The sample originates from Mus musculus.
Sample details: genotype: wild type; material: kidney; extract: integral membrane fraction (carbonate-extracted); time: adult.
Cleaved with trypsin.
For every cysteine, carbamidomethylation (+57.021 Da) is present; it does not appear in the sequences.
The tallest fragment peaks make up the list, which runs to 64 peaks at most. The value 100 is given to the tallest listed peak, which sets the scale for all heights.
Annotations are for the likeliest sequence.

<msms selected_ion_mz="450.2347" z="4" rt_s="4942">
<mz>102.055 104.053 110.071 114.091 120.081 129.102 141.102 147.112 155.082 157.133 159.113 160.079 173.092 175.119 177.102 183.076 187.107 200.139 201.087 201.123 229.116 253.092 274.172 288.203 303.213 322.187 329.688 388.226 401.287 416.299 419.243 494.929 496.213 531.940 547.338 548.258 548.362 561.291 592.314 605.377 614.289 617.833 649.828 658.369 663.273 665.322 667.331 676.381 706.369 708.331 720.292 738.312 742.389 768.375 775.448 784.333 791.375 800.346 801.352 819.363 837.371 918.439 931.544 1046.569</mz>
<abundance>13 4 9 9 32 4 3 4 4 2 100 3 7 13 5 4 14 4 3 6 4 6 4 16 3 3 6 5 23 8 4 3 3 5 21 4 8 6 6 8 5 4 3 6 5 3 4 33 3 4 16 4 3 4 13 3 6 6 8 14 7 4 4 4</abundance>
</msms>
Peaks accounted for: imm E at 102.06 | imm M at 104.05 | imm H at 110.07 | y1-H2O at 129.10 | y1 at 147.11 | a2 at 159.11 | internal-EA-CO at 173.09 | internal-EA-H2O at 183.08 | b2 at 187.11 | y3-NH3(2+) at 200.14 | internal-EA at 201.09 | internal-VE-CO at 201.12 | internal-VE at 229.12 | internal-DH at 253.09 | y4(2+) at 274.17 | y2 at 303.21 | y5-H2O(2+) at 329.69 | y6(2+) at 388.23 | y3 at 416.30 | y13(3+) at 494.93 | y4 at 547.34 | y10(2+) at 592.31 | y11(2+) at 649.83 | y5-H2O at 658.37 | y5 at 676.38 | y12(2+) at 706.37 | y6 at 775.45 | y8 at 931.54 | y9 at 1046.57
Assignment: SVEALDHDGVVEMIRK
Reliability: high
PTMs: none
Chemical formula: C76H128N22O26S
Calculated monoisotopic mass: 1796.9091 Da
Precursor mass error: +0.3 ppm
Backbone bonds with an ion: 13 of 15
Protein match: Na(+)/H(+) exchange regulatory cofactor NHE-RF3 (Pdzk1, Q9JIL4)
Location: 295-310
Species: Mus musculus
Measured neutral mass: 1796.910 Da